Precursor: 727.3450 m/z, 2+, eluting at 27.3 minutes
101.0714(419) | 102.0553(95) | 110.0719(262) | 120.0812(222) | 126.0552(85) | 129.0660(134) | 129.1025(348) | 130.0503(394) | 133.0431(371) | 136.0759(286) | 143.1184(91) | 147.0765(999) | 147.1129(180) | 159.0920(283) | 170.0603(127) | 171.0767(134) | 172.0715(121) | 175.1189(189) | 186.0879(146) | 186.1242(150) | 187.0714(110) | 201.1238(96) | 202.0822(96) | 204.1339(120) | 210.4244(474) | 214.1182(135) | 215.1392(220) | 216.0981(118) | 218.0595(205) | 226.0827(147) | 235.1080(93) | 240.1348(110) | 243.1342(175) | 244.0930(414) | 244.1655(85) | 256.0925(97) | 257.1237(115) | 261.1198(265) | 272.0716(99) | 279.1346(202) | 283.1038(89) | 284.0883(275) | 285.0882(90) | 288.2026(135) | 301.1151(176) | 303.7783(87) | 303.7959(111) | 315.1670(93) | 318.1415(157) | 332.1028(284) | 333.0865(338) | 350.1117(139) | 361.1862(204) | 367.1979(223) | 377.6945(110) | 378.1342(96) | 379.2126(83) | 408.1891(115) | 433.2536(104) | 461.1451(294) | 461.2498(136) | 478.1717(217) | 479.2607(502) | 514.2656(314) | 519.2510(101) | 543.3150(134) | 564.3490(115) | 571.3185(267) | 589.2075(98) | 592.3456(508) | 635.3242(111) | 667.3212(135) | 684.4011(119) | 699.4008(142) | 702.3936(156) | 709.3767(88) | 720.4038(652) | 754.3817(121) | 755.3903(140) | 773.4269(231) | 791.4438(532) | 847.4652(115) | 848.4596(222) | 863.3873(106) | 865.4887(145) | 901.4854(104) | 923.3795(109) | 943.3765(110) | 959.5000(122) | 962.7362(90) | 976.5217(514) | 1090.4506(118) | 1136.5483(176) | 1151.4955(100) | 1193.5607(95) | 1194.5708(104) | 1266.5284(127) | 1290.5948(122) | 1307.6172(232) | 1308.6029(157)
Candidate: EIVHLQAGQC[Carbamidomethyl]GNQ 0.99
Modified residues: carbamidomethylation on C10 | Molecular formula: C59H96N20O21S | Theoretical neutral mass: 1452.6780 Da | Matched intensity: 51% | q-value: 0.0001 | Neutral mass: 1452.675 Da | Termini: one end was not made by the enzyme
Fragment ions:
147.0765 y1
261.1198 y2
318.1415 y3
478.1717 y4
243.1342 b2
479.2607 b4
592.3456 b5
720.4038 b6
791.4438 b7
848.4596 b8
976.5217 b9
1136.5483 b10
1307.6172 b12
129.0660 y1-H2O
130.0503 y1-NH3
244.0930 y2-NH3
301.1151 y3-NH3
461.1451 y4-NH3
589.2075 y5-NH3
461.2498 b4-H2O
702.3936 b6-H2O
773.4269 b7-H2O
959.5000 b9-NH3
1290.5948 b12-NH3
102.0553 a1
215.1392 a2
564.3490 a5
172.0715 int(GN)
186.0879 int(GQ)
218.0595 int(C[Carbamidomethyl]G)
257.1237 int(QAG)
332.1028 int(C[Carbamidomethyl]GN)
101.0714 Q immonium
110.0719 H immonium
133.0431 C(cam) immonium

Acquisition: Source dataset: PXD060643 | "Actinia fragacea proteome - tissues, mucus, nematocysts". Taxon: Actinia fragacea. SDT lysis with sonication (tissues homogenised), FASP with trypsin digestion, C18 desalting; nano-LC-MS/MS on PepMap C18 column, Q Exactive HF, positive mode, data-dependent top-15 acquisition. Sample details: extract: SDT buffer protein extract, trypsin digest. The protease here was trypsin. Note that the data were acquired on Q Exactive HF with HCD fragmentation.